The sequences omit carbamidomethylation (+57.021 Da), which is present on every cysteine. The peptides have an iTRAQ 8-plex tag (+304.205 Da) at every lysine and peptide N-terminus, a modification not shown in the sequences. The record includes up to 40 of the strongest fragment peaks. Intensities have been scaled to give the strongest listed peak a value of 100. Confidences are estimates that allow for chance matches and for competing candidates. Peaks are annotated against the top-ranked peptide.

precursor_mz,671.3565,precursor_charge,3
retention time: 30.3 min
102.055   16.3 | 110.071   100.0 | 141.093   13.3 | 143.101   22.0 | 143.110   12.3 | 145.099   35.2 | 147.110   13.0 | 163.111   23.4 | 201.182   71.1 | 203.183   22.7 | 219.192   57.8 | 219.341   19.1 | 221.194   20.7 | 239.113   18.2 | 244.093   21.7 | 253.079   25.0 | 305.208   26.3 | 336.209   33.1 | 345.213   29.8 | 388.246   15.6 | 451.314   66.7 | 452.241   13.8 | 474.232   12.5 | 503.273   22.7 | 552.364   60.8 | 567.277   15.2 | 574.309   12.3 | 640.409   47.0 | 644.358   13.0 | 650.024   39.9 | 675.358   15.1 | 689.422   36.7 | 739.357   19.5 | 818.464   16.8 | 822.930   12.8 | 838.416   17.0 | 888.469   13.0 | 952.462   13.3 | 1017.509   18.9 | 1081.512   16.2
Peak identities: 451.314 y(1), 552.364 y(2), 689.422 y(3), 345.213 y(3)(2+), 818.464 y(4), 452.241 b(1), 567.277 b(2), 739.357 b(4), 838.416 b(5), 952.462 b(6), 1081.512 b(7), 336.209 y(3)-H2O(2+), 503.273 b(2)-CH4SO, 574.309 b(3)-CH4SO, 675.358 b(4)-CH4SO, 888.469 b(6)-CH4SO, 1017.509 b(7)-CH4SO, 650.024 parent-CH4SO(3+), 239.113 internal-HT, 244.093 internal-NE, 102.055 immonium E, 110.071 immonium H
Best match: M(ox)DATVNELEHTK (near certain, 99%)
Mods: oxidation on M1 | Elemental formula: C71[13C]14H142N22[15N]2O29S | Monoisotopic mass: 2011.0506 Da | Mass error: -1.4 ppm | Explained intensity: 57% | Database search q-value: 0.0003

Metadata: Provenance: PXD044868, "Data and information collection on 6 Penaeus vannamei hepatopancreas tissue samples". The biological source of the sample is Penaeus vannamei. Recorded for this sample: material: hepatopancreas; treatment: white spot syndrome virus infection; time: 12 h post infection. Digest: trypsin. Data acquired on Q Exactive HF.